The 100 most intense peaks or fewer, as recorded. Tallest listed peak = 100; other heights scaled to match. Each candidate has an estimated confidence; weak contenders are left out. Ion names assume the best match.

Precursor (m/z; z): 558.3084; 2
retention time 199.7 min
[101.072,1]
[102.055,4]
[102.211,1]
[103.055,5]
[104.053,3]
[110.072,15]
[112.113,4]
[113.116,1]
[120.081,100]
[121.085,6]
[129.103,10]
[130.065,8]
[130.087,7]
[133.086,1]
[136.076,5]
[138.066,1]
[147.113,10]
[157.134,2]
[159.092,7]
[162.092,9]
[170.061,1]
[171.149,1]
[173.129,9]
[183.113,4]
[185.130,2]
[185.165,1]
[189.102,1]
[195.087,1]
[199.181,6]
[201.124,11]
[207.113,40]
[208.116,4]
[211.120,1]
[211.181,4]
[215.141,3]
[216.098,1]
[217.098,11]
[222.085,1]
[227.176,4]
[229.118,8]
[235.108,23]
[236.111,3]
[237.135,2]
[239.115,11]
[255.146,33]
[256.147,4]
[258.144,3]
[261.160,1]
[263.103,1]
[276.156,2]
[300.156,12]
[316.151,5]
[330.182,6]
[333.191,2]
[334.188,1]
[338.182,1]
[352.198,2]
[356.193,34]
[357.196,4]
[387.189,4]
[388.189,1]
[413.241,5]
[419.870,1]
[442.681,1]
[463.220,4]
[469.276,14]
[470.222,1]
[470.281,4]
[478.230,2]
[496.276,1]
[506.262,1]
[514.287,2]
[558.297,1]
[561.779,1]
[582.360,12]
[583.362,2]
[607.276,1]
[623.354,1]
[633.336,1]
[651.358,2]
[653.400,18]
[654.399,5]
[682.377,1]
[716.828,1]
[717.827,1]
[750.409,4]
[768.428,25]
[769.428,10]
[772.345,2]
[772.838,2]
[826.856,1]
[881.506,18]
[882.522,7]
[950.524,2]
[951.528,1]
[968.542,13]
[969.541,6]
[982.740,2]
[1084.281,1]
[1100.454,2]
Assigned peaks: y2 at 255.146 | y3 at 356.193 | y4 at 469.276 | y5 at 582.360 | y6 at 653.400 | y7 at 768.428 | y8 at 881.506 | y9 at 968.542 | b2 at 235.108 | b4 at 463.220 | y2-H2O at 237.135 | y3-H2O at 338.182 | y7-H2O at 750.409 | y9-H2O at 950.524 | b2-H2O at 217.098 | b3-H2O at 330.182 | a2 at 207.113 | internal AL-CO at 157.134 | internal SL-CO at 173.129 | internal SL-H2O at 183.113 | internal AL at 185.130 | internal LI-CO at 199.181 | internal SL at 201.124 | internal TH-CO at 211.120 | internal IT at 215.141 | internal LI at 227.176 | internal LD at 229.118 | internal TH at 239.115 | internal LDA at 300.156 | internal SLD at 316.151 | internal ITH-H2O at 334.188 | internal ITH at 352.198 | internal SLDA at 387.189 | internal LDAL at 413.241 | Imm-H at 110.072 | Imm-F at 120.081 | Imm-F 13C at 121.085 | a2 13C at 208.116 | b2 13C at 236.111 | y2 13C at 256.147 | y3 13C at 357.196 | internal SLDA 13C at 388.189 | y4 13C at 470.281 | y5 13C at 583.362 | y6 13C at 654.399 | y7 13C at 769.428 | y9-H2O 13C at 951.528 | y9 13C at 969.541
Peptide matches:
#1 FSLDALITHV (0.99)
PTMs: none
Chemical formula: C52H82N12O15
Precursor error: -0.0 ppm
Intensity explained: 79%
Bond coverage: 8 of 9

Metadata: The sample is from Homo sapiens. Conditions of this sample: method: Q Exactive, LC-MS/MS. Fragment ions were generated by HCD.